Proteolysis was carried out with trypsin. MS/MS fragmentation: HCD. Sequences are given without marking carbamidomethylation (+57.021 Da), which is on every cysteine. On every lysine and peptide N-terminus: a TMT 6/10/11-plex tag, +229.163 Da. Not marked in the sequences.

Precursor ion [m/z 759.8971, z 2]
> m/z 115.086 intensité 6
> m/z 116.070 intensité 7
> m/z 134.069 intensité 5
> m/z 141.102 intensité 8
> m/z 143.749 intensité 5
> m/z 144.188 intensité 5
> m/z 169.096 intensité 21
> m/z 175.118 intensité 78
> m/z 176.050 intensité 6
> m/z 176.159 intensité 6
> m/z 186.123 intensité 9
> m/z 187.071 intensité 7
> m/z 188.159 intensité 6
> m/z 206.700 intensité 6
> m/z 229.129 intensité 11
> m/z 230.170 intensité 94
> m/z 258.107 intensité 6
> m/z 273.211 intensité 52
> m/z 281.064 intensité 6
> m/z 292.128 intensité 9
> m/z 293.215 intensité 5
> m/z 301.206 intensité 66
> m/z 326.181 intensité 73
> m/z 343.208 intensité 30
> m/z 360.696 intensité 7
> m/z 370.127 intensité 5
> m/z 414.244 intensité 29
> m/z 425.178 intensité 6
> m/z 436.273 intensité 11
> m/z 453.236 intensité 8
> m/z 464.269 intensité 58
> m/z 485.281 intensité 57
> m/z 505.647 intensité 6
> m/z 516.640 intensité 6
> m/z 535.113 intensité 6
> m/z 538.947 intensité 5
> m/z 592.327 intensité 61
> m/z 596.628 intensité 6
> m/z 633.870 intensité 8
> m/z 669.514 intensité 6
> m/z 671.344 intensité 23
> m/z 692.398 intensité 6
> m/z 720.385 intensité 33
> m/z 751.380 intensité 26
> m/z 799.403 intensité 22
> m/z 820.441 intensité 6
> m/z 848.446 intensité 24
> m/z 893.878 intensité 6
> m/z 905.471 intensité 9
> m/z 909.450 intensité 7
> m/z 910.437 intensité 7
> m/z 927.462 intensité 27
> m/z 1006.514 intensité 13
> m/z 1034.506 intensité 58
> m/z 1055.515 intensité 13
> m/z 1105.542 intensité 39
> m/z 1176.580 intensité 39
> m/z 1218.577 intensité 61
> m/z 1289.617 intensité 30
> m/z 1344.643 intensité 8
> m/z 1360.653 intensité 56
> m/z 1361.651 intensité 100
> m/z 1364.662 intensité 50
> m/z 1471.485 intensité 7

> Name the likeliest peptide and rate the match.
1. AYQQQGEAAPAR (confidence 99%)

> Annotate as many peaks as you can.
{"175.118": "y1", "343.208": "y3", "414.244": "y4", "485.281": "y5", "671.344": "y7", "799.403": "y8", "927.462": "y9", "1055.515": "y10", "1218.577": "y11", "301.206": "b1", "464.269": "b2", "592.327": "b3", "720.385": "b4", "848.446": "b5", "905.471": "b6", "1034.506": "b7", "1105.542": "b8", "1176.580": "b9", "229.129": "y2-NH3", "326.181": "y3-NH3", "909.450": "y9-H2O", "910.437": "y9-NH3", "273.211": "a1", "436.273": "a2", "1006.514": "a7", "751.380": "parent-NH3^2", "141.102": "int. AP-CO", "169.096": "int. AP", "187.071": "int. GE", "258.107": "int. GEA", "292.128": "int. YQ", "230.170": "tag ion"}

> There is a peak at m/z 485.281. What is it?
m/z 485.281 is labelled y5, which refers to the last 5 residues (AAPAR), charge 1+.

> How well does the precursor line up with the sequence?
The deviation from the calculated m/z of 759.8967 is +0.5 ppm.